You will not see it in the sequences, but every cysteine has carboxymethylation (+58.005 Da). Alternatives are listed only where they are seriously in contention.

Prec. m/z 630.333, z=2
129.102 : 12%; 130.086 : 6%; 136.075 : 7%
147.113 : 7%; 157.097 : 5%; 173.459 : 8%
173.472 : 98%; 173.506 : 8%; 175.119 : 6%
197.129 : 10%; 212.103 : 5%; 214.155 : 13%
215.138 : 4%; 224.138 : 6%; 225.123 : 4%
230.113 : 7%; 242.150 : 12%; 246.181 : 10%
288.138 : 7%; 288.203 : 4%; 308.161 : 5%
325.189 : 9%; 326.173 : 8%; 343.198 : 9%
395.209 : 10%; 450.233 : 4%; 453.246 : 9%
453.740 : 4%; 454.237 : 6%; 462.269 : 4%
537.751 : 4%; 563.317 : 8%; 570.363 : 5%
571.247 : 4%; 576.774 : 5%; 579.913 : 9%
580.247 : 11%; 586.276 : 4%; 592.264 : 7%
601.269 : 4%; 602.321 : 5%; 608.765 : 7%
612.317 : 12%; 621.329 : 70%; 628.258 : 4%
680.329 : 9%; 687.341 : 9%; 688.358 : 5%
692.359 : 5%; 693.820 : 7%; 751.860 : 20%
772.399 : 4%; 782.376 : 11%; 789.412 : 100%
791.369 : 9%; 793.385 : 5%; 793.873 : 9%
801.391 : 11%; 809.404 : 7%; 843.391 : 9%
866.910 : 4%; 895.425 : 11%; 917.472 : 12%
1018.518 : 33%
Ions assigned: y1 +R 175.119; y4 +SLS 462.269; y5 +T 563.317; y6 +E 692.359; y7 +P 789.412; y7²⁺ 395.209; y8 +Q 917.472; y9 +T 1018.518; b2 +QL 242.150; b3 +T 343.198; y8-H2O²⁺ 450.233; b2-H2O 224.138; b2-NH3 225.123; b3-H2O 325.189; b3-NH3 326.173; b4-H2O 453.246; b6-NH3 680.329; a2 214.155; p-H2O²⁺ 621.329; LT-H2O internal 197.129; TQ-H2O internal 212.103; LT internal 215.138; TQ internal 230.113
Potential peptides:
1) QLTQPETSLSR, probability 99%
Modifications: none
Molecular formula: C52H90N16O20
Monoisotopic mass: 1258.6517 Da
Share of listed intensity explained: 48%
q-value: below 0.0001
Measured neutral mass: 1258.651 Da

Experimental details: The sample analysed here came from Sus scrofa. Protein cleavage by trypsin. MS used: Orbitrap Fusion.